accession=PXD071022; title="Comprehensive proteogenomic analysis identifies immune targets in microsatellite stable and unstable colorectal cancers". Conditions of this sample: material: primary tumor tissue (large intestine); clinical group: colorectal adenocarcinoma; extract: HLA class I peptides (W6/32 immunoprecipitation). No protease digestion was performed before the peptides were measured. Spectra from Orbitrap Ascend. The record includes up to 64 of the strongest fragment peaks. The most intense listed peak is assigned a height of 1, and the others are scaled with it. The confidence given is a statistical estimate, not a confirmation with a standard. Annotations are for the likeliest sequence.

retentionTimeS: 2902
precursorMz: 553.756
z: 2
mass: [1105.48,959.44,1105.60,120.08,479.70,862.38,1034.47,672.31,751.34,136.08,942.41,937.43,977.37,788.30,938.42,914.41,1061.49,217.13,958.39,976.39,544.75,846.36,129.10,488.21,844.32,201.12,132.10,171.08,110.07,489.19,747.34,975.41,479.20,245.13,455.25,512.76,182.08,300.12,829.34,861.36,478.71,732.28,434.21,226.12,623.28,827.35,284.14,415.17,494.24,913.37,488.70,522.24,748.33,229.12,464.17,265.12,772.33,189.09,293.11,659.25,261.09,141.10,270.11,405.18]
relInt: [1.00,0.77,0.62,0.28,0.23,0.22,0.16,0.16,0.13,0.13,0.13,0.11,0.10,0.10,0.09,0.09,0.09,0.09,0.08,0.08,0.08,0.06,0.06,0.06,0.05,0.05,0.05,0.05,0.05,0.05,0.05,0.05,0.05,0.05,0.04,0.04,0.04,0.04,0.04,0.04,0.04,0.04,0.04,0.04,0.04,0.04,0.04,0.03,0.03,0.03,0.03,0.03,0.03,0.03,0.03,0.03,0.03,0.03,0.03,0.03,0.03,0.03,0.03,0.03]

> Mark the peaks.
120.08 is imm F, 132.10 is y1, 217.13 is a2, 229.12 is y2-NH3, 245.13 is b2, 479.20 is b8-H2O^2, 479.70 is b8-NH3^2, 488.21 is b8^2, 489.19 is b4, 544.75 is prec-H2O^2, 747.34 is y6, 844.32 is b7-NH3, 861.36 is b7, 862.38 is y7, 942.41 is y8-NH3, 958.39 is b8-NH3, 959.44 is y8, 975.41 is b8

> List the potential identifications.
1. FPDEKEDNL, confident

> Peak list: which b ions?
b2, b4, b7 and b8.

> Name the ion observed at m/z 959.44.
Assignment for m/z 959.44: y8, i.e. the last 8 residues (PDEKEDNL), charge 1+.

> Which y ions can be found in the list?
y1, y6, y7 and y8.